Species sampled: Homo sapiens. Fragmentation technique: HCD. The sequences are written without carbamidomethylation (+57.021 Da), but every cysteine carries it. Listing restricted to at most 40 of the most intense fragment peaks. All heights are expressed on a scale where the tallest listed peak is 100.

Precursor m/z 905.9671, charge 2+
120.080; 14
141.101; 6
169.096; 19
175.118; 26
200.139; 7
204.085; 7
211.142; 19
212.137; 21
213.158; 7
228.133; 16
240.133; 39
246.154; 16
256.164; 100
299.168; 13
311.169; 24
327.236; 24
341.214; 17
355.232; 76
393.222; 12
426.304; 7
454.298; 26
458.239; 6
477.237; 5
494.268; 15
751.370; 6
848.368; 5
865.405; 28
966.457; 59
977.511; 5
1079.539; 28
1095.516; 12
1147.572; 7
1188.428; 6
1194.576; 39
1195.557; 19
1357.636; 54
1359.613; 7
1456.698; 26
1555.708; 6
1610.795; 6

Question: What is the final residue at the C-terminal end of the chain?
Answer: That is arginine (R).

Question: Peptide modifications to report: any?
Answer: No, none to report.

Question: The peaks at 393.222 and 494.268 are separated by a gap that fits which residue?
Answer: The step is 101.046; threonine (T) has residue mass 101.048 and matches it.

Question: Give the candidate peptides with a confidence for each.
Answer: AAIVVYDITNQETFAR
Reliability: secure, 99%

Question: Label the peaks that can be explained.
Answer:
120.080,F immonium
175.118,y1
213.158,int(IV)
246.154,y2
256.164,b3
327.236,a4
355.232,b4
393.222,y3
426.304,a5
454.298,b5
477.237,y4-NH3
494.268,y4
751.370,y6
865.405,y7
966.457,y8
1079.539,y9
1194.576,y10
1357.636,y11
1456.698,y12